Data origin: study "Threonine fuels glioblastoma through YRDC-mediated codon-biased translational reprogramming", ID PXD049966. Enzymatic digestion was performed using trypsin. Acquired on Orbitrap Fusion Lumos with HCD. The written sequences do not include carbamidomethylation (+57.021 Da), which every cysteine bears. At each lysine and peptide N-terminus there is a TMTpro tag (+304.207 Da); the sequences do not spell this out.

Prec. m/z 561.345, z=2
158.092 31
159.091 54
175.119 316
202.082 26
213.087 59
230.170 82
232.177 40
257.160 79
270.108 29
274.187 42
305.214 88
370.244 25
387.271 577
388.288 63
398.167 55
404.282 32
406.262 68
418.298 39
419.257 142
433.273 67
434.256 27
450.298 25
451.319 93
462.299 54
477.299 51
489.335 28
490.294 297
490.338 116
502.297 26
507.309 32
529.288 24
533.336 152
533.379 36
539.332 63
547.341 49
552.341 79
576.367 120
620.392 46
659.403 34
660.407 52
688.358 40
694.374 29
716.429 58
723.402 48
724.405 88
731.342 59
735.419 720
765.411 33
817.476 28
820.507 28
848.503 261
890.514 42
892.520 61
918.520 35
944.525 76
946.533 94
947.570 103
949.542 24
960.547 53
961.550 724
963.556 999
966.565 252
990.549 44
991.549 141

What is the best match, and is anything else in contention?
TTLDIVR
Match probability: 0.99
Also possible: none

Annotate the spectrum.
158.092 (y1-NH3), 175.119 (y1), 257.160 (y2-NH3), 274.187 (y2), 305.214 (cleaved tag), 370.244 (y3-NH3), 387.271 (y3), 406.262 (b1), 502.297 (y4), 507.309 (b2), 552.341 (p-H2O++), 620.392 (b3), 716.429 (y6), 735.419 (b4), 820.507 (a5), 848.503 (b5), 947.570 (b6)

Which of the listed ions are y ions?
y1, y2, y3, y4 and y6.

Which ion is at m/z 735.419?
The signal at m/z 735.419 is annotated b4: the first 4 residues (TTLD), charge 1+.